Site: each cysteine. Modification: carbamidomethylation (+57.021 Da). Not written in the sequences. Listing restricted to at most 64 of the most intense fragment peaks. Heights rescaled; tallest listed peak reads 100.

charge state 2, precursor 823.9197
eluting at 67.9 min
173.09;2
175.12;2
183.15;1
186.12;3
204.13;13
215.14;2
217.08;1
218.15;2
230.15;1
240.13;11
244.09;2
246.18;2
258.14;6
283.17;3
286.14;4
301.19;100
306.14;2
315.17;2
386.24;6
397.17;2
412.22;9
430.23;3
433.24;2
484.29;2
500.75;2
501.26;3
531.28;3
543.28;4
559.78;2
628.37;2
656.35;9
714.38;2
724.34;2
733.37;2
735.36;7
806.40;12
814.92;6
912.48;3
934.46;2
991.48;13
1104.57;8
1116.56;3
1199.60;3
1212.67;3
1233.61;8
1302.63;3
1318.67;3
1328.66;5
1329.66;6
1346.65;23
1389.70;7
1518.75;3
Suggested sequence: KEGVELGQAGFTEPGK
Est. probability: 0.99
Formula: C72H115N19O25
Matched intensity: 85%
Cleavages seen: 13 of 15
Protein's organism: Ruegeria pomeroyi
Precursor neutral mass: 1645.825 Da
Peak identities: 186.12: y2-H2O, 204.13: y2, 230.15: a2, 240.13: b2-H2O, 258.14: b2, 283.17: y3-H2O, 286.14: int EGV, 301.19: y3, 306.14: int GFT, 315.17: b3, 412.22: y4-H2O, 430.23: y4, 531.28: y5, 543.28: b5, 628.37: a6, 656.35: b6, 735.36: y7, 806.40: y8, 814.92: p-H2O²⁺, 912.48: b9, 934.46: y9, 991.48: y10, 1104.57: y11, 1116.56: b11, 1199.60: b12-H2O, 1233.61: y12, 1328.66: b13-H2O, 1329.66: b13-H2O M+1, 1346.65: b13, 1389.70: y14, 1518.75: y15

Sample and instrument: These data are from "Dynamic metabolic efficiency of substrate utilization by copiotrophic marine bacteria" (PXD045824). The study's record names Alteromonas macleodii and Ruegeria pomeroyi DSS-3. Conditions of this sample: strain: DSS-3; material: cells; medium: acetate. Protease: trypsin. Run on Orbitrap Fusion.